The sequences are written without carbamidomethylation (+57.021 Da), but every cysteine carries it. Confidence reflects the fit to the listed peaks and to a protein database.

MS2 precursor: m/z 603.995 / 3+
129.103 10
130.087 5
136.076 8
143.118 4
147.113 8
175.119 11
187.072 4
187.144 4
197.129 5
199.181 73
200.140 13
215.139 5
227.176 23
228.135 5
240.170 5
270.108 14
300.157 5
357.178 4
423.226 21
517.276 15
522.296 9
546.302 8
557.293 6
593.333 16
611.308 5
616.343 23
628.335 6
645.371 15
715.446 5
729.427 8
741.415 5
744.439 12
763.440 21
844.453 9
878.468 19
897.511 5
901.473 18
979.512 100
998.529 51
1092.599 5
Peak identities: 175.12 is y1, 517.28 is y4, 616.34 is y5, 729.43 is y6, 844.45 is y7, 901.47 is y8, 998.53 is y9, 215.14 is b2, 628.34 is b6, 741.42 is b7, 197.13 is b2-H2O, 611.31 is b6-NH3, 187.14 is a2, 270.11 is internal-PGD, 300.16 is internal-LGE
Call: ITNLGELAPGDIVNVER
Confidence: very strong, 99%
Calculated mass: 1808.9632 Da; Explained intensity: 31%; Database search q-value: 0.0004; Protein's organism: Enterobacter cloacae

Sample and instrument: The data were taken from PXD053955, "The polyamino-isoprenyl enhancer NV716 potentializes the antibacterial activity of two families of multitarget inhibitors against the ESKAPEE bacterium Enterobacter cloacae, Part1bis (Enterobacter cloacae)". This one is from Enterobacter cloacae. The sample: strain: ATCC 23355; material: cell lysate; extract: streptavidin enrichment of click-labelled proteins. enzyme=trypsin. MS/MS acquired on Q Exactive Plus. Multiply charged fragments may be listed at their singly charged m/z, since the data were charge-deconvoluted.